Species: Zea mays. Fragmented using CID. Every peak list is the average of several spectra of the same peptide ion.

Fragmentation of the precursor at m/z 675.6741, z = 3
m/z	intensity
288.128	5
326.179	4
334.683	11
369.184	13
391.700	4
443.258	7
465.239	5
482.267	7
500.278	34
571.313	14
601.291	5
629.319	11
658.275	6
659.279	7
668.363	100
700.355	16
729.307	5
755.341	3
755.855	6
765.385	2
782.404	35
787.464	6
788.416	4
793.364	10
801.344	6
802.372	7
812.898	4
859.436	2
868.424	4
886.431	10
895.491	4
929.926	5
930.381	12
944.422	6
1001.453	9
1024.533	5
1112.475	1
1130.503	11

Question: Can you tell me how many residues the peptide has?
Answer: Number of residues: 19.

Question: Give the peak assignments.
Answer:
- y5, 443.258
- y7, 571.313
- y8, 668.363
- y8(2+), 334.683
- y9, 782.404
- y9(2+), 391.700
- y10, 895.491
- y11, 1024.533
- b4, 500.278
- b5, 629.319
- b6, 700.355
- b7, 886.431
- b8, 1001.453
- b9, 1130.503
- y8-NH3(2+), 326.179
- y9-NH3, 765.385
- b3-H2O, 369.184
- b4-H2O, 482.267
- b7-H2O, 868.424
- b9-H2O, 1112.475
- internal TW, 288.128
- internal PAGPAA, 465.239

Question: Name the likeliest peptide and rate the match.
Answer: VTWIEAWDELNPAGPAAGK (99%)